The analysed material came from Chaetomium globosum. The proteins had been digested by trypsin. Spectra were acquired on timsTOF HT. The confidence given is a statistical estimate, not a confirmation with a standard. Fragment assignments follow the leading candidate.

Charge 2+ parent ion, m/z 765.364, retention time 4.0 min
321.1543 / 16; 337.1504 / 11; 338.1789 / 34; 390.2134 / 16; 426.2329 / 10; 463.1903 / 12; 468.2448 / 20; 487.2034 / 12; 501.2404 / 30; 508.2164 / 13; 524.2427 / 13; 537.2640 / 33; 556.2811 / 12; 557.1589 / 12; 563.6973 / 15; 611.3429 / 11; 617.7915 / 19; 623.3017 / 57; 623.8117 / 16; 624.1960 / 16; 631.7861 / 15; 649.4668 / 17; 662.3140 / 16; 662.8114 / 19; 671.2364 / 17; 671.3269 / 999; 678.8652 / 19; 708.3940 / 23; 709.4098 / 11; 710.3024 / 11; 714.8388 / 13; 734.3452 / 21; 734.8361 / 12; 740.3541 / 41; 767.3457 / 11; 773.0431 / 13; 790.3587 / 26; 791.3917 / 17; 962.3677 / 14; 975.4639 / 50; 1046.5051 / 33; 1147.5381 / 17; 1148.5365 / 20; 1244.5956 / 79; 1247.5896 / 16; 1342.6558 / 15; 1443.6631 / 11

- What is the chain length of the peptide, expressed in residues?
  14 residues.

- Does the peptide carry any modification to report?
  Nope.

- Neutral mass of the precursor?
  Taking the proton mass 1.00728 off the m/z and then multiplying by 2 gives 1528.713 Da.

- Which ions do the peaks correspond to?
  y12(2+) 671.3269; y11 1244.5956; y8 975.4639; b8 740.3541; y2 338.1789; y9 1046.5051; b6-H2O 537.2640; y3 501.2404; y6 790.3587; y10 13C 1148.5365; y12-NH3(2+) 662.8114; y10 1147.5381; y2-NH3 321.1543; y12-H2O(2+) 662.3140; y13(2+) 714.8388

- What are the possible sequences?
  TSPPTAGQTSTYYR (high)

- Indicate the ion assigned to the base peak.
  mz=671.3269; ion=y12(2+); description=the last 12 residues (PPTAGQTSTYYR), charge 2+

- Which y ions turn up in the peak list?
  y2, y3, y6, y8, y9, y10, y11, y12 and y13.